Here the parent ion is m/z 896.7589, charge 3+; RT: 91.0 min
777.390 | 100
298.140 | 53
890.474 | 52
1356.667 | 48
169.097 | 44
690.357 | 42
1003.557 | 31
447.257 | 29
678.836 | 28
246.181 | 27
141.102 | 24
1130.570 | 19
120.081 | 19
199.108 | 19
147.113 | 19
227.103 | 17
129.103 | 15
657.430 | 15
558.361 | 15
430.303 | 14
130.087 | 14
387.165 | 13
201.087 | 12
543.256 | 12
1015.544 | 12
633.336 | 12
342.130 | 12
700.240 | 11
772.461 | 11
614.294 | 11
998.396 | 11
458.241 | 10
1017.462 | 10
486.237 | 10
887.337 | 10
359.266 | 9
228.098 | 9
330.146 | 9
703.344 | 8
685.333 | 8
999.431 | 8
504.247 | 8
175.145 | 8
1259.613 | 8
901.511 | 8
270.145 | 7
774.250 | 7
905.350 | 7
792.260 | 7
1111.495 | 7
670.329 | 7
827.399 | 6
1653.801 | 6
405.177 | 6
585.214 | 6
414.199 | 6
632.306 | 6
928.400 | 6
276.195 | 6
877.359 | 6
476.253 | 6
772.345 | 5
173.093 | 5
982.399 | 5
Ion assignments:
m/z 147.113: y1 +K
m/z 246.181: y2 +V
m/z 359.266: y3 +I
m/z 430.303: y4 +A
m/z 558.361: y5 +Q
m/z 657.430: y6 +V
m/z 772.461: y7 +D
m/z 1015.544: y9 +NE
m/z 1130.570: y10 +D
m/z 1259.613: y11 +E
m/z 1356.667: y12 +P
m/z 678.836: y12²⁺
m/z 1653.801: y15 +PAE
m/z 827.399: y15²⁺
m/z 201.087: b2 +EA
m/z 405.177: b4 +FG
m/z 504.247: b5 +V
m/z 632.306: b7 +GA
m/z 703.344: b8 +A
m/z 129.103: y1-H2O
m/z 130.087: y1-NH3
m/z 670.329: y12-NH3²⁺
m/z 330.146: b3-H2O
m/z 387.165: b4-H2O
m/z 486.237: b5-H2O
m/z 543.256: b6-H2O
m/z 614.294: b7-H2O
m/z 685.333: b8-H2O
m/z 1017.462: b12-H2O
m/z 173.093: a2
m/z 476.253: a5
m/z 141.102: int. AP-CO
m/z 169.097: int. AP
m/z 199.108: int. EP-CO
m/z 227.103: int. EP
m/z 298.140: int. PAE
m/z 342.130: int. PED
m/z 414.199: int. DVQA
m/z 585.214: int. PEDNE
m/z 700.240: int. PEDNED
m/z 120.081: immonium F
Proposed peptide: EAFGVGAASSSAPAEPEDNEDVQAIVK (confidence 99%)
Formula: C114H178N30O45
Precursor error: -0.5 ppm
Cleavages seen: 17 of 26
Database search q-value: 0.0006

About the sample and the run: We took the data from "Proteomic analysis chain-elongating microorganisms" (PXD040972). Sample details: organism: Clostridium kluyveri-dominated enrichment culture; material: cell pellet; medium: mineral medium. Enzyme: trypsin. Spectra were acquired by HCD fragmentation; the instrument was Q Exactive.